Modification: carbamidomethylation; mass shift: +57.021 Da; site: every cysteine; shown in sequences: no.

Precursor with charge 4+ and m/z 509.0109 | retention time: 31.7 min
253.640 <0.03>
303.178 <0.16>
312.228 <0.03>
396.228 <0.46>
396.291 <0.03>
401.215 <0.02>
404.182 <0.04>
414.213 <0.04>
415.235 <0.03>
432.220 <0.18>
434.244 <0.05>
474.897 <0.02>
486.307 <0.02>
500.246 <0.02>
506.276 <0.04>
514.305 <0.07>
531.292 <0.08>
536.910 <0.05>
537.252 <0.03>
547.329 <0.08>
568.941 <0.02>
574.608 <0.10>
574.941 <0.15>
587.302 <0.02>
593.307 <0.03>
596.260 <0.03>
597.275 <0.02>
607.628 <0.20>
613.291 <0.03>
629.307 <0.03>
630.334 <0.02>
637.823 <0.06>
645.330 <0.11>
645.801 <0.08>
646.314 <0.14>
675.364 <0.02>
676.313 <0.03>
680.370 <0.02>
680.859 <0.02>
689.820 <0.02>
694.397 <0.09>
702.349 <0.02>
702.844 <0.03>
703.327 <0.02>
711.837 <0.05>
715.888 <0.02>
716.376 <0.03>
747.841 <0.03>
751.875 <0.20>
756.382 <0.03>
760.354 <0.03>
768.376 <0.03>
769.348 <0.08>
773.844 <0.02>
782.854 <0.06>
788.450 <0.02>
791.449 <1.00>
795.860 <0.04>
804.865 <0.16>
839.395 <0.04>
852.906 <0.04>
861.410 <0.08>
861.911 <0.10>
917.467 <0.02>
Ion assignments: {"y3": 303.178, "y4": 432.220, "y5": 531.292, "y6": 646.314, "y9": 917.467, "y13++": 676.313, "y14++": 711.837, "y15++": 769.348, "y16++": 804.865, "y17++": 861.410, "b3": 312.228, "y4-H2O": 414.213, "y14-NH3++": 703.327, "y15-H2O++": 760.354, "y16-H2O++": 795.860, "y17-NH3++": 852.906, "y17++ iso1": 861.911}
Assignment: VLVLADAAEPVTGIDVEGAR with a calcium ion in place of two protons (+37.947 Da) (unlocalised)
How sure: 90%
Next best: none
Species: Myxococcus xanthus | Observed mass: 2032.014 Da

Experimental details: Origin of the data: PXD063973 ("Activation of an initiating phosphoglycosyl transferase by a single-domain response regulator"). The sample originates from Myxococcus xanthus DK 1622. The sample: strain: DK1622 background; material: cells. Cleavage enzyme: trypsin. Spectra were recorded on Orbitrap Exploris 480 using HCD fragmentation.